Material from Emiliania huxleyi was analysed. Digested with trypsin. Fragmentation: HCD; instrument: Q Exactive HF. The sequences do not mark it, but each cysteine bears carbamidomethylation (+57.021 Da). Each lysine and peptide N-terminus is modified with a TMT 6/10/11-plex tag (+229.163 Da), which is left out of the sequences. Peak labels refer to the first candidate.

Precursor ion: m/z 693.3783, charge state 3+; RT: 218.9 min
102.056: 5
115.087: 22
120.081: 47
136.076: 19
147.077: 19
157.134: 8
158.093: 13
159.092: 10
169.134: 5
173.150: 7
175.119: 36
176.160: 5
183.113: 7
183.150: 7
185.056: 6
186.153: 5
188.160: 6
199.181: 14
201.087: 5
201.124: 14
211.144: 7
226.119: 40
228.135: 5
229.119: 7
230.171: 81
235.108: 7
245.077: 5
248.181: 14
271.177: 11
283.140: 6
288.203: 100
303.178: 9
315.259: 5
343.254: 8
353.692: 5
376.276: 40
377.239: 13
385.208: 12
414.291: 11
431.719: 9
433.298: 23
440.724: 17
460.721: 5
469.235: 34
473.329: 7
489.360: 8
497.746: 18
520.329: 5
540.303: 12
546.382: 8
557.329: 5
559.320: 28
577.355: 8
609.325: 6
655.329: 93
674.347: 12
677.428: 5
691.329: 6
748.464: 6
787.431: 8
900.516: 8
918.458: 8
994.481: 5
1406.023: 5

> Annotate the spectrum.
175.119  y1 +R
288.203  y2 +L
559.320  y5 +GVD
674.347  y6 +D
787.431  y7 +L
900.516  y8 +L
377.239  b1 +F
540.303  b2 +Y
655.329  b3 +D
994.481  b7
158.093  y1-NH3
271.177  y2-NH3
201.124  internal-LD-CO
226.119  internal-PQ
229.119  internal-LD
283.140  internal-PQG
385.208  internal-LDGV
120.081  imm(F)
136.076  imm(Y)
230.171  tag ion

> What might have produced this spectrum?
1) FYDPQGGAILLDGVDLR (almost certain, 99%)